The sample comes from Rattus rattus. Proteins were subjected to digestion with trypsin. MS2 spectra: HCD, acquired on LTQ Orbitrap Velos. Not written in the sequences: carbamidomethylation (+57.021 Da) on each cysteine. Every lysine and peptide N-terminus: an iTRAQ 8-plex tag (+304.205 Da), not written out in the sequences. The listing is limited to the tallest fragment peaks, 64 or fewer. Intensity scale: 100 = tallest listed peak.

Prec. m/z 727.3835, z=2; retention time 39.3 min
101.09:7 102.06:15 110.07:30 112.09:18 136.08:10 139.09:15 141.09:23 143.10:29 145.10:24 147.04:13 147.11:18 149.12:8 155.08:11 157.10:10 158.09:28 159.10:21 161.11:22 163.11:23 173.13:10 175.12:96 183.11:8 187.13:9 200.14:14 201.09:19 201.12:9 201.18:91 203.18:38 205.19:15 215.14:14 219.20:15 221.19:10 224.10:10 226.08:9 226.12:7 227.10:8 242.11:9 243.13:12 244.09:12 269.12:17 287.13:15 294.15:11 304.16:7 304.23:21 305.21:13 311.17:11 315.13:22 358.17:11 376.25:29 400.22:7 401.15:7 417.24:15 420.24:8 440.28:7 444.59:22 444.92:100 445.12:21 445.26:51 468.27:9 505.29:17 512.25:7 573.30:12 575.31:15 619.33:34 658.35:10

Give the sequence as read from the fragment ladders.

Neutral precursor mass: 1452.752 Da, from m/z 727.3835 at charge 2+.

y ladder, starting at 19.018 for water plus a proton, read from the C-terminus:
y1 175.12: +156.10 = R
y2 304.16: +129.04 = E
y3 417.24: +113.08 = L/I
y5 575.31: +158.07 = a gap that could be A + S, or G + T
From the final y ion to the whole peptide (MH+): 878.45 = residues left unassigned

The b ladder begins at 1.007 (a proton) and is read from the N-terminus:
b1 376.25: +375.24 = A with the terminal +304.21
b2 505.29: +129.04 = E
b3 619.33: +114.04 = N

The complement of y 575.31 lies 260.13 from b 619.33: a gap that could be L/I + M(+15.99), or P + Y

What the steps support is AEN[260.13][158.07]LER; they leave the rest open. L stands for leucine or isoleucine, which have the same mass.

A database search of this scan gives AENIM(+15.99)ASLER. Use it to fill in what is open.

- IM(+15.99): calculated 260.119, observed 260.13
- AS: calculated 158.069, observed 158.07
The whole peptide comes to 1452.755 Da, against 1452.752 measured.

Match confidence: 0.99
Fragment ions: y1 175.12, b3 619.33, b1 376.25, y1-NH3 158.09, imm R-NH3 112.09, b2 505.29, imm E 102.06, y2-NH3 287.13, y5 575.31, y3 417.24, intact tag 305.21, y6-CH4SO 658.35, y3-NH3 400.22, y2 304.16